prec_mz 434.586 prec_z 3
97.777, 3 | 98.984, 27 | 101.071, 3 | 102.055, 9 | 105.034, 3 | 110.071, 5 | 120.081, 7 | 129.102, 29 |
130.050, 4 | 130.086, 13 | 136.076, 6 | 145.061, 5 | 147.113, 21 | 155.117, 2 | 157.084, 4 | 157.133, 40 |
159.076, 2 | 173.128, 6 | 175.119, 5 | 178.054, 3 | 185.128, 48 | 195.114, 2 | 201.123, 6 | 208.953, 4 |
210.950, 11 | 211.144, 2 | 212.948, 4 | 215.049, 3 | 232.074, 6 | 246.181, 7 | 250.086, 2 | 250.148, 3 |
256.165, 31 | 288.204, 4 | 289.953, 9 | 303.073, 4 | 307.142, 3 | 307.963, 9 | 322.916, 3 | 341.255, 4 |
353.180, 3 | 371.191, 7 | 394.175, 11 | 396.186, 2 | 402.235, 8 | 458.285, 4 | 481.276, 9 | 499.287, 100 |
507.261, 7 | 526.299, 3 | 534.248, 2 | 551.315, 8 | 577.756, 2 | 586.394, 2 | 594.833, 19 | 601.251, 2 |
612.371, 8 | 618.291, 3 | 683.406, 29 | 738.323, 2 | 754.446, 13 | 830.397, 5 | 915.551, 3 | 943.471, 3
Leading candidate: LSGENSKNLLVK (very high, 99%)
Mods: none
Calculated monoisotopic mass: 1300.7351 Da
Measured neutral mass: 1300.736 Da
Order not shown by the fragments: G3-E4, N5-K7
Assigned peaks:
ion	m/z
y1-H2O	129.10
y1	147.11
y11++	594.83
y1-NH3	130.09
immonium E	102.06
y10++	551.32
y2	246.18
b2	201.12
a2	173.13
b8	830.40
y3-H2O	341.26
y8++	458.29
b9	943.47
y8	915.55
y5	586.39
Looks chimeric with: LAALPPSAK (2+), giving b2 185.13, b3 256.17, y4 402.24, y5 499.29, y6 612.37, y7 683.41, y8 754.45

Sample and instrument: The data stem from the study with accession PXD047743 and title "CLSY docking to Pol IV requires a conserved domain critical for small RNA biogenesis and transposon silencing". The sample was obtained from Arabidopsis thaliana. Experimental condition: material: flowers, immunoprecipitated. Protein cleavage by trypsin. Instrument of acquisition: Q Exactive.